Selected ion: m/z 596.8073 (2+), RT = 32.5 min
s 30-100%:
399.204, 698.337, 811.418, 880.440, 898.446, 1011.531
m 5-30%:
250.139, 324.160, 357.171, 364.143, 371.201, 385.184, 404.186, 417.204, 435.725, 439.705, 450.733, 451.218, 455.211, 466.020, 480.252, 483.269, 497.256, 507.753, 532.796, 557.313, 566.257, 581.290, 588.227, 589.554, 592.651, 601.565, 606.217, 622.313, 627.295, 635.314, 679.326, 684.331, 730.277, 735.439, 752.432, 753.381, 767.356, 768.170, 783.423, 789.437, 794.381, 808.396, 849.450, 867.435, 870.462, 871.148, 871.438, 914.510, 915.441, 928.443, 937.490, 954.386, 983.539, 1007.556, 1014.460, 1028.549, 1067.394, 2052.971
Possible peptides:
1. RNQPMALSLY (0.99)
Calculated monoisotopic mass: 1191.6070 Da | Error: -5.8 ppm | Share of listed intensity explained: 54% | Bonds covered: 6 of 9 | Neutral mass: 1191.600 Da
Interpreted peaks: {"b3": 399.204, "b9-H2O 2+": 497.256, "b5": 627.295, "y6-H2O": 679.326, "b6": 698.337, "a7": 783.423, "b7": 811.418, "a8": 870.462, "b8-H2O": 880.440, "b8": 898.446, "a9": 983.539, "b9": 1011.531}

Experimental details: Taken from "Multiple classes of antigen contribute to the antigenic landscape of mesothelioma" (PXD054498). Sample species: Homo sapiens. Experimental condition: material: pleural effusion cells; clinical group: epithelioid malignant pleural mesothelioma; extract: HLA class I peptides (W6/32 immunoprecipitation). A protease was not used on the sample before the peptides were measured. Instrument of acquisition: Bruker Daltonics timsTOF series.